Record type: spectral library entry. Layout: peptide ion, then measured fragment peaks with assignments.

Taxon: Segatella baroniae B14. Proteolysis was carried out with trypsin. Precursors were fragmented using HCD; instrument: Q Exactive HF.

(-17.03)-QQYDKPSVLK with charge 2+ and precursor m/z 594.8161
- x = 84.081 | ab = 8 | annotation = imm. K-NH3
- x = 86.097 | ab = 5 | annotation = imm. L/I
- x = 86.483 | ab = 4
- x = 91.055 | ab = 3
- x = 104.600 | ab = 3
- x = 120.081 | ab = 40
- x = 129.066 | ab = 3
- x = 129.102 | ab = 11 | annotation = y1-H2O
- x = 130.086 | ab = 6 | annotation = y1-NH3
- x = 136.076 | ab = 75 | annotation = imm. Y
- x = 147.113 | ab = 10 | annotation = y1
- x = 175.119 | ab = 4
- x = 176.107 | ab = 36
- x = 186.091 | ab = 4
- x = 221.128 | ab = 38
- x = 231.113 | ab = 14
- x = 237.123 | ab = 15
- x = 240.098 | ab = 6 | annotation = b2
- x = 249.123 | ab = 17
- x = 260.197 | ab = 6 | annotation = y2
- x = 279.098 | ab = 4
- x = 284.161 | ab = 3 | annotation = int(PSV)
- x = 333.187 | ab = 4
- x = 394.176 | ab = 3
- x = 420.220 | ab = 18
- x = 471.220 | ab = 10
- x = 475.272 | ab = 3 | annotation = y8++
- x = 519.289 | ab = 11
- x = 543.351 | ab = 10 | annotation = y5
- x = 606.321 | ab = 12
- x = 663.342 | ab = 41
- x = 671.445 | ab = 4 | annotation = y6
- x = 760.357 | ab = 8
- x = 761.344 | ab = 5
- x = 778.369 | ab = 100
- x = 786.469 | ab = 4 | annotation = y7
- x = 923.422 | ab = 7
- x = 941.432 | ab = 65
- x = 949.531 | ab = 3 | annotation = y8
- x = 1042.481 | ab = 9
P(correct): 0.99

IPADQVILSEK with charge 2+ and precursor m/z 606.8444
- x = 84.081 | ab = 6 | annotation = imm. K-NH3
- x = 86.097 | ab = 30 | annotation = imm. L/I
- x = 129.102 | ab = 7 | annotation = y1-H2O
- x = 130.086 | ab = 5 | annotation = y1-NH3
- x = 141.102 | ab = 17 | annotation = int(PA-CO)
- x = 147.113 | ab = 10 | annotation = y1
- x = 169.097 | ab = 16 | annotation = int(PA)
- x = 183.149 | ab = 21 | annotation = a2
- x = 211.144 | ab = 19 | annotation = b2
- x = 258.144 | ab = 5 | annotation = y2-H2O
- x = 276.154 | ab = 4 | annotation = y2
- x = 282.181 | ab = 5 | annotation = b3
- x = 284.124 | ab = 13 | annotation = int(PAD)
- x = 343.161 | ab = 3 | annotation = int(DQV)
- x = 363.187 | ab = 18 | annotation = y3
- x = 397.207 | ab = 7 | annotation = b4
- x = 412.182 | ab = 10 | annotation = int(PADQ)
- x = 414.193 | ab = 3
- x = 456.244 | ab = 3 | annotation = int(DQVI)
- x = 476.271 | ab = 16 | annotation = y4
- x = 511.247 | ab = 13 | annotation = int(PADQV)
- x = 527.283 | ab = 3
- x = 541.298 | ab = 6 | annotation = y10-H2O++
- x = 549.806 | ab = 10
- x = 550.302 | ab = 100 | annotation = y10++
- x = 589.355 | ab = 16 | annotation = y5
- x = 624.334 | ab = 13 | annotation = b6
- x = 688.423 | ab = 11 | annotation = y6
- x = 700.397 | ab = 6
- x = 701.400 | ab = 11
- x = 737.419 | ab = 7 | annotation = b7
- x = 799.452 | ab = 3 | annotation = y7-NH3
- x = 816.478 | ab = 9 | annotation = y7
- x = 817.459 | ab = 4
- x = 887.462 | ab = 6
- x = 888.468 | ab = 7
- x = 931.509 | ab = 28 | annotation = y8
- x = 1001.551 | ab = 6
- x = 1002.545 | ab = 36 | annotation = y9
- x = 1099.598 | ab = 16 | annotation = y10
P(correct): 0.99